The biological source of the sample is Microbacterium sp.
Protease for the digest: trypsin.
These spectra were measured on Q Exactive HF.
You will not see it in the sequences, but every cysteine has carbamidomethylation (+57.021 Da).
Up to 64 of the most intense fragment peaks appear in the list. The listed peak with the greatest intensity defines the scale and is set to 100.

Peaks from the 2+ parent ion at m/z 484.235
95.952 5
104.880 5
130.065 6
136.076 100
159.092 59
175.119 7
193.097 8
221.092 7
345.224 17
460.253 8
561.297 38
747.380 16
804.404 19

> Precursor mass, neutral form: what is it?
Neutral mass: 966.455 Da; formula: (m/z − 1.00728) × 2.

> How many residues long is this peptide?
Number of residues: 8.

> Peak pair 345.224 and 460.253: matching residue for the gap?
The observed gap, 115.029, agrees with the residue mass of aspartate (D), 115.027.

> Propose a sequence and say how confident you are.
YGWTDVAR
Confidence: 99%

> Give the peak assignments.
136.076 imm. Y, 159.092 imm. W, 561.297 y5, 804.404 y7, 345.224 y3, 747.380 y6, 193.097 a2, 460.253 y4, 221.092 b2, 175.119 y1